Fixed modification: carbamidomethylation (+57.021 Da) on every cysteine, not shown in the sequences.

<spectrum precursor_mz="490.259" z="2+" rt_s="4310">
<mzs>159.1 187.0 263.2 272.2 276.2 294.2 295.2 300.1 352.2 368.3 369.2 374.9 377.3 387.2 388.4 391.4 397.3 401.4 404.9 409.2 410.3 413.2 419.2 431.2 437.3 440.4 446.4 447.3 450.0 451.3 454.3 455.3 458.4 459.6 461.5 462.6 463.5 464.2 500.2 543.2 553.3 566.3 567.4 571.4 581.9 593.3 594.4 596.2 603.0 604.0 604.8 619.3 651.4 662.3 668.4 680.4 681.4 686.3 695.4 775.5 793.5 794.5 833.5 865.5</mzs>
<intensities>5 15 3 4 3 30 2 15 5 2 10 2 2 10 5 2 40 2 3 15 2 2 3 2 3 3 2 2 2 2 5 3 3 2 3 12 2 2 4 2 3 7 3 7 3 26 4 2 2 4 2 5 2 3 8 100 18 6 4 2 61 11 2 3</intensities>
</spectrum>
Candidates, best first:
#1 GEISLADFK, 99%
Modifications: none; Calculated monoisotopic mass: 978.5022 Da; Share of listed intensity explained: 75%; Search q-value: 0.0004; Protein: tRNA(Met) cytidine acetate ligase (tmcAL, Q601T9); Residues: 44-52; Species: Mesomycoplasma hyopneumoniae
Fragment matches: a2 (159.1), b2 (187.0), a3 (272.2), y2-H2O (276.2), y2 (294.2), b3 (300.1), b4-H2O (369.2), b4 (387.2), y7²⁺ (397.3), y3 (409.2), y3+i (410.3), b5 (500.2), b6-H2O (553.3), b6 (571.4), y5 (593.3), y5+i (594.4), y6-H2O (662.3), y6 (680.4), y6+i (681.4), b7 (686.3), y7 (793.5), y7+i (794.5)

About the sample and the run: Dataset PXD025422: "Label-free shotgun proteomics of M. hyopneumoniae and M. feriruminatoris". The study covers Mesomycoplasma hyopneumoniae 232 and Mycoplasma feriruminatoris. Digestion protease: trypsin. Spectra from LTQ Orbitrap Velos, fragmentation method CID. MS2 resolution: low (0.5 m/z tolerance).